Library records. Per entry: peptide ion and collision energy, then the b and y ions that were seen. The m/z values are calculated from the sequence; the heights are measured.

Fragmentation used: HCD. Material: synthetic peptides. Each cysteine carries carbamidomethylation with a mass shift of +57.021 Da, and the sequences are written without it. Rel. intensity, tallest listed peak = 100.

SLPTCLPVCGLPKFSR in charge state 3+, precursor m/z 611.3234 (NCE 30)
• 175.119: 6 = y1
• 201.123: 22 = b2
• 317.687: 8 = y5^2
• 409.219: 5 = y3
• 482.755: 7 = y8^2
• 532.289: 3 = y9^2
• 580.816: 100 = y10^2
• 634.367: 38 = y5
• 637.358: 30 = y11^2
• 672.339: 19 = b6
• 717.373: 45 = y12^2
• 767.897: 35 = y13^2
• 804.473: 9 = y7
• 816.423: 49 = y14^2
• 964.503: 15 = y8
• 1063.572: 4 = y9
• 1160.625: 45 = y10

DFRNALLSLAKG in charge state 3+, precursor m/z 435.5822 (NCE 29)
• 204.134: 39 = y2
• 238.147: 4 = y5^2
• 267.127: 5 = b4^2
• 275.171: 43 = y3
• 302.646: 38 = b5^2
• 359.188: 4 = b6^2
• 388.255: 22 = y4
• 475.287: 100 = y5
• 533.247: 13 = b4
• 588.372: 67 = y6
• 604.284: 95 = b5
• 701.456: 8 = y7
• 717.368: 94 = b6
• 830.452: 8 = b7

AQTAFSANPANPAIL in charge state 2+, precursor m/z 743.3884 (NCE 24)
• 132.102: 6 = y1
• 200.103: 23 = b2
• 245.186: 62 = y2
• 301.151: 12 = b3
• 372.188: 15 = b4
• 413.276: 100 = y4
• 519.256: 35 = b5
• 527.319: 12 = y5
• 606.288: 9 = b6
• 677.325: 26 = b7
• 695.409: 65 = y7
• 791.368: 49 = b8
• 809.452: 15 = y8
• 880.489: 3 = y9
• 888.421: 2 = b9
• 959.458: 18 = b10
• 967.521: 8 = y10
• 1073.501: 80 = b11
• 1114.589: 5 = y11
• 1241.591: 56 = b13

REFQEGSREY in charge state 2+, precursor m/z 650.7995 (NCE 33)
• 182.081: 30 = y1
• 286.151: 26 = b2
• 311.124: 6 = y2
• 345.664: 3 = b5^2
• 374.175: 5 = b6^2
• 417.691: 1 = b7^2
• 433.219: 15 = b3
• 467.225: 5 = y3
• 495.741: 100 = b8^2
• 554.257: 5 = y4
• 560.263: 80 = b9^2
• 561.278: 56 = b4
• 611.278: 76 = y5
• 690.321: 74 = b5
• 740.321: 12 = y6
• 747.342: 19 = b6
• 834.374: 24 = b7
• 868.380: 12 = y7
• 1015.448: 33 = y8
• 1144.491: 34 = y9

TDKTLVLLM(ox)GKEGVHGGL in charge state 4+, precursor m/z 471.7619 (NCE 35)
• 132.102: 100 = y1
• 173.092: 5 = b3^2
• 189.123: 8 = y2
• 217.082: 9 = b2
• 246.145: 7 = y3
• 345.177: 20 = b3
• 383.204: 46 = y4
• 386.234: 13 = b7^2
• 427.230: 10 = y9^2
• 446.225: 22 = b4
• 482.272: 7 = y5
• 500.748: 62 = y10^2
• 516.294: 7 = b9^2
• 539.294: 17 = y6
• 557.290: 62 = y11^2
• 559.309: 53 = b5
• 613.832: 30 = y12^2
• 658.377: 27 = b6
• 663.366: 11 = y13^2
• 668.336: 19 = y7
• 673.373: 14 = b12^2
• 770.432: 26 = y15^2
• 796.431: 7 = y8
• 853.453: 37 = y9
• 1000.488: 15 = y10

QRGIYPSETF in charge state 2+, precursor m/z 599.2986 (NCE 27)
• 166.086: 32 = y1
• 267.134: 53 = y2
• 285.167: 3 = b2
• 309.672: 2 = b5^2
• 342.188: 1 = b3
• 358.198: 8 = b6^2
• 396.177: 2 = y3
• 401.714: 4 = b7^2
• 455.272: 18 = b4
• 466.235: 13 = b8^2
• 483.209: 1 = y4
• 516.759: 20 = b9^2
• 580.261: 35 = y5
• 618.336: 100 = b5
• 715.389: 3 = b6
• 743.325: 8 = y6
• 802.421: 18 = b7
• 931.463: 82 = b8
• 1032.511: 18 = b9

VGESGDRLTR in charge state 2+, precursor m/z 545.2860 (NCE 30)
• 157.097: 14 = b2
• 175.119: 52 = y1
• 276.167: 6 = y2
• 286.140: 13 = b3
• 359.204: 3 = y6^2
• 373.172: 3 = b4
• 389.251: 9 = y3
• 402.720: 100 = y7^2
• 458.230: 4 = b9^2
• 467.241: 10 = y8^2
• 495.752: 19 = y9^2
• 701.321: 3 = b7
• 814.405: 3 = b8
• 915.453: 24 = b9

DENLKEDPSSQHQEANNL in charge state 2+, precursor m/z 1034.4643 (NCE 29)
• 245.077: 16 = b2
• 246.145: 9 = y2
• 359.120: 85 = b3
• 472.204: 28 = b4
• 600.299: 10 = b5
• 688.326: 9 = y6
• 729.341: 30 = b6
• 754.834: 16 = b13^2
• 798.866: 14 = y14^2
• 819.356: 26 = b14^2
• 825.385: 22 = y7
• 844.368: 100 = b7
• 854.874: 24 = b15^2
• 855.408: 21 = y15^2
• 911.896: 34 = b16^2
• 968.917: 35 = b17^2
• 976.951: 14 = y17^2
• 1040.476: 6 = y9
• 1127.508: 6 = y10
• 1224.560: 55 = y11
• 1243.544: 6 = b11
• 1339.587: 10 = y12
• 1380.603: 9 = b12

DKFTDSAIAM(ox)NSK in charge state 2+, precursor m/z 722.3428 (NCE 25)
• 147.113: 12 = y1
• 234.145: 29 = y2
• 244.129: 89 = b2
• 348.188: 12 = y3
• 391.198: 44 = b3
• 492.245: 9 = b4
• 566.260: 56 = y5
• 607.272: 53 = b5
• 664.829: 24 = y12^2
• 679.344: 38 = y6
• 694.304: 43 = b6
• 750.381: 13 = y7
• 765.341: 9 = b7
• 837.413: 56 = y8
• 878.425: 26 = b8
• 952.440: 38 = y9
• 1053.488: 83 = y10
• 1200.557: 100 = y11

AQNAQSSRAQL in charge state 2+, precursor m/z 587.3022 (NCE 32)
• 132.102: 3 = y1
• 200.103: 65 = b2
• 260.160: 2 = y2
• 314.146: 29 = b3
• 331.198: 1 = y3
• 385.183: 14 = b4
• 395.214: 2 = y7^2
• 422.207: 3 = b8^2
• 457.726: 3 = b9^2
• 487.299: 6 = y4
• 513.242: 5 = b5
• 521.755: 3 = b10^2
• 551.784: 2 = y10^2
• 574.331: 18 = y5
• 661.363: 64 = y6
• 789.421: 68 = y7
• 843.407: 13 = b8
• 860.458: 45 = y8
• 914.444: 5 = b9
• 974.501: 100 = y9

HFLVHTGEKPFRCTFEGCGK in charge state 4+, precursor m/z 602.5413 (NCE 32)
• 147.113: 51 = y1
• 204.134: 34 = y2
• 285.135: 79 = b2
• 317.677: 67 = b5^2
• 368.200: 26 = b6^2
• 398.219: 14 = b3
• 421.186: 24 = y4
• 421.187: 24 = y10^3
• 461.233: 23 = b8^2
• 497.287: 66 = b4
• 525.280: 34 = b9^2
• 591.940: 54 = y15^3
• 634.346: 21 = b5
• 637.626: 47 = y16^3
• 679.803: 100 = y11^2
• 708.344: 48 = y18^3
• 743.850: 34 = y12^2
• 757.366: 84 = y19^3
• 836.882: 78 = y14^2
• 887.406: 73 = y15^2
• 955.935: 19 = y16^2

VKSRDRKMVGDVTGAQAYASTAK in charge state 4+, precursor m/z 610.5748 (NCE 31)
• 147.113: 9 = y1
• 218.150: 8 = y2
• 315.203: 1 = b3
• 319.198: 11 = y3
• 320.669: 8 = y6^2
• 356.187: 2 = y7^2
• 406.230: 28 = y4
• 420.217: 5 = y8^2
• 424.900: 7 = b11^3
• 455.735: 1 = y9^2
• 457.922: 4 = b12^3
• 477.267: 51 = y5
• 491.605: 10 = b13^3
• 501.287: 5 = b8^2
• 510.612: 22 = b14^3
• 534.291: 20 = b15^3
• 550.821: 1 = b9^2
• 576.977: 9 = b16^3
• 579.332: 1 = b10^2
• 586.331: 5 = b5
• 600.656: 9 = b17^3
• 636.846: 56 = b11^2
• 640.330: 80 = y6
• 686.380: 28 = b12^2
• 711.367: 82 = y7
• 736.904: 22 = b13^2
• 765.414: 100 = b14^2
• 800.933: 84 = b15^2
• 839.426: 21 = y8
• 864.962: 31 = b16^2
• 900.481: 14 = b17^2
• 910.463: 3 = y9
• 967.484: 7 = y10

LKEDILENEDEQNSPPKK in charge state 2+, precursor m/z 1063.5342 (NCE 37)
• 147.113: 4 = y1
• 242.186: 15 = b2
• 371.229: 14 = b3
• 372.261: 21 = y3
• 469.313: 100 = y4
• 486.256: 30 = b4
• 556.345: 13 = y5
• 599.340: 12 = b5
• 670.388: 9 = y6
• 712.424: 6 = b6
• 798.447: 6 = y7
• 927.489: 9 = y8
• 1042.516: 7 = y9
• 1171.559: 6 = y10
• 1285.602: 12 = y11
• 1414.645: 13 = y12
• 1527.729: 12 = y13
• 1755.840: 4 = y15